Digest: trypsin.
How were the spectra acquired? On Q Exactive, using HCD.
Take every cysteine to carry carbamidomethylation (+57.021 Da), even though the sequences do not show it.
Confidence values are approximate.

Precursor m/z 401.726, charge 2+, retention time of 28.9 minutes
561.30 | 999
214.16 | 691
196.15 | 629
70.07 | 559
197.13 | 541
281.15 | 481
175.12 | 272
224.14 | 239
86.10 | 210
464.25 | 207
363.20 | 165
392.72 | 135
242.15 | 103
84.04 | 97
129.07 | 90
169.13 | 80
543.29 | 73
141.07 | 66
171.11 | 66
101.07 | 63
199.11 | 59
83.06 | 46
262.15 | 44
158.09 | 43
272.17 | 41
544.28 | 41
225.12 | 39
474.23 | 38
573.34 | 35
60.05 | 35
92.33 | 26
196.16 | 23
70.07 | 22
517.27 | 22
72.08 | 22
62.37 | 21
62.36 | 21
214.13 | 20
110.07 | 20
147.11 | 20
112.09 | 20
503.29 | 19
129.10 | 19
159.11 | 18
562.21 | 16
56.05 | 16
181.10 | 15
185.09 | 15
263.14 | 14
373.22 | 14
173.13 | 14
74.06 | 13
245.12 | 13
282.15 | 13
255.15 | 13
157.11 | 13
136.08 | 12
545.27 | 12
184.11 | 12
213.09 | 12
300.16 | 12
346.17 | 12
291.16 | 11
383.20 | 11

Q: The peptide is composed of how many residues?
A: It has 7 residues.

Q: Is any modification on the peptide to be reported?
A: The answer is no.

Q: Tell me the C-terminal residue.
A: R (arginine).

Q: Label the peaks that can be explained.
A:
175.12,y1
262.15,y2
363.20,y3
464.25,y4
561.30,y5
281.15,y5^2+
242.15,b2
157.11,y1-H2O
158.09,y1-NH3
245.12,y2-NH3
346.17,y3-NH3
543.29,y5-H2O
224.14,b2-H2O
225.12,b2-NH3
101.07,a1
214.16,a2
392.72,precursor-H2O^2+
171.11,internal PT-CO
181.10,internal PT-H2O
199.11,internal PT
60.05,immonium S
70.07,immonium P
74.06,immonium T
84.04,immonium Q-NH3
86.10,immonium L/I
112.09,immonium R-NH3

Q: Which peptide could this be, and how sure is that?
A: QLPTTSR
Match confidence: 0.99

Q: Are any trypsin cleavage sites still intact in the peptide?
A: No, none.

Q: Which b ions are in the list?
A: b2.

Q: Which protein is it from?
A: Isoform SERCA3B of Sarcoplasmic/endoplasmic reticulum calcium ATPase 3 (Atp2a3, Q64518-1), residues 1006 to 1012 (other genes whose proteins hold it: 4).